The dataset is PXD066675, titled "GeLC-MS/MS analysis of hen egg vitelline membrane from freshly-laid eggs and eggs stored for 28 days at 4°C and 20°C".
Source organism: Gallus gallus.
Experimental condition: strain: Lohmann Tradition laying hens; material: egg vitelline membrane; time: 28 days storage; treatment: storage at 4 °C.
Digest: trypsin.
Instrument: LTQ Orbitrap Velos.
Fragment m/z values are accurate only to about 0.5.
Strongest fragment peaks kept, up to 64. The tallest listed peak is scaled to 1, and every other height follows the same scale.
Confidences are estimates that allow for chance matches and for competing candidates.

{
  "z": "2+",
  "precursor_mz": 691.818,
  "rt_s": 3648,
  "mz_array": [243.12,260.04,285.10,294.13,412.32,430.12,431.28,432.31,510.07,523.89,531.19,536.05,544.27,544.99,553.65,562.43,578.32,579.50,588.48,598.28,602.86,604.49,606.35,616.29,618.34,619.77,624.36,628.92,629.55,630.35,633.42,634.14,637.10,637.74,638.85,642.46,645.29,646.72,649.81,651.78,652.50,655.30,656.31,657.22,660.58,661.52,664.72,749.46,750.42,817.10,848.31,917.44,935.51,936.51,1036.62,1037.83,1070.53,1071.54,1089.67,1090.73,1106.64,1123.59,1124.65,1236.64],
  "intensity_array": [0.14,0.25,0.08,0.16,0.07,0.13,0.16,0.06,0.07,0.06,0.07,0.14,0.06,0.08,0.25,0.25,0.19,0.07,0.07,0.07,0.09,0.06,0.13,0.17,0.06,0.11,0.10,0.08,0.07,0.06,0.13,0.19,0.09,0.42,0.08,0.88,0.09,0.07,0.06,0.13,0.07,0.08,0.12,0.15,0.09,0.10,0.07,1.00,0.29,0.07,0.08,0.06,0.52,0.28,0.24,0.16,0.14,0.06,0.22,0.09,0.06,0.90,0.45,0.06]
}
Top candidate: VC[Carbamidomethyl]STWGNFHFK
Chance of being right: 0.99
Mods: carbamidomethylation on C2
Chemical formula: C64H87N17O16S
Share of listed intensity explained: 63%
Cleavages seen: 9 of 10
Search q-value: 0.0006
Observed mass: 1381.621 Da
Peaks accounted for:
| m/z | ion |
|---|---|
| 260.04 | b2 |
| 294.13 | y2 |
| 430.12 | b4-H2O |
| 431.28 | y3 |
| 432.31 | y3 iso1 |
| 562.43 | y9 2+ |
| 578.32 | y4 |
| 579.50 | y4 iso1 |
| 606.35 | a5 |
| 616.29 | b5-H2O |
| 634.14 | b5 |
| 642.46 | y10 2+ |
| 749.46 | y6 |
| 750.42 | y6 iso1 |
| 917.44 | y7-H2O |
| 935.51 | y7 |
| 936.51 | y7 iso1 |
| 1036.62 | y8 |
| 1089.67 | b9 |
| 1090.73 | b9 iso1 |
| 1106.64 | y9-NH3 |
| 1123.59 | y9 |
| 1124.65 | y9 iso1 |
| 1236.64 | b10 |